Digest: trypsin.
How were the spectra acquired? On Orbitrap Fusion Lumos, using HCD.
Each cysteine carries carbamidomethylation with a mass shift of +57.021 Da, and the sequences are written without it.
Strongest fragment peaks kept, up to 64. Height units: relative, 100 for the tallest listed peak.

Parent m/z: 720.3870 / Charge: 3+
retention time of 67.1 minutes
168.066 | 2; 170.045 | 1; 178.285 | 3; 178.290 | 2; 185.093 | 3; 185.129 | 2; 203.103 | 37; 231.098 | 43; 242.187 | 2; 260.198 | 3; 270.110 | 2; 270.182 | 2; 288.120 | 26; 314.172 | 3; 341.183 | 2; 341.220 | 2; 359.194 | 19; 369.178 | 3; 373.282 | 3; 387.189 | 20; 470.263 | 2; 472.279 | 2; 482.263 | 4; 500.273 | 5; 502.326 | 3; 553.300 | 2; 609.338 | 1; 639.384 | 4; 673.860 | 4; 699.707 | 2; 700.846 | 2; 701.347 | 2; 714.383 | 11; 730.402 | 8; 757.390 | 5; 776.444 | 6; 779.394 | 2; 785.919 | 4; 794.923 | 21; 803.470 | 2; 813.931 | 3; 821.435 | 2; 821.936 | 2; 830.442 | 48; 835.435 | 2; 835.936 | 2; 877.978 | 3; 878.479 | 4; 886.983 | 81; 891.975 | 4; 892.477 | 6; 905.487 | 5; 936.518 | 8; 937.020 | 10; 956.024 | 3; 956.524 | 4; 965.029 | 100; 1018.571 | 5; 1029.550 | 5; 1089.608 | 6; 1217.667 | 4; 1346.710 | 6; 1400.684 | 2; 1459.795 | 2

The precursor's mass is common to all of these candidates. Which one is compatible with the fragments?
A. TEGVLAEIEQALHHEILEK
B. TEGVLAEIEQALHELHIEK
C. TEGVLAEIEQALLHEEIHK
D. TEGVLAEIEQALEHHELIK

D, that is, TEGVLAEIEQALEHHELIK. The counts of b and y ions that match are 20 for A, 20 for B, 19 for C and 24 for D.

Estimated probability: 0.99
Annotated peaks: 260.198 = y2+; 373.282 = y3+; 502.326 = y4+; 639.384 = y5+; 776.444 = y6+; 905.487 = y7+; 1018.571 = y8+; 1089.608 = y9+; 1217.667 = y10+; 609.338 = y10++; 1346.710 = y11+; 673.860 = y11++; 1459.795 = y12+; 730.402 = y12++; 794.923 = y13++; 830.442 = y14++; 886.983 = y15++; 936.518 = y16++; 965.029 = y17++; 1029.550 = y18++; 231.098 = b2+; 288.120 = b3+; 387.189 = b4+; 500.273 = b5+; 242.187 = y2-H2O+; 785.919 = y13-H2O++; 821.435 = y14-H2O++; 821.936 = y14-NH3++; 877.978 = y15-H2O++; 878.479 = y15-NH3++; 956.024 = y17-H2O++; 956.524 = y17-NH3++; 270.110 = b3-H2O+; 369.178 = b4-H2O+; 482.263 = b5-H2O+; 553.300 = b6-H2O+; 203.103 = a2+; 359.194 = a4+; 472.279 = a5+; 714.383 = precursor-H2O+++; 185.129 = internal-LA; 270.182 = internal-GVL; 314.172 = internal-LAE; 341.220 = internal-GVLA; 937.020 = y16++ 13C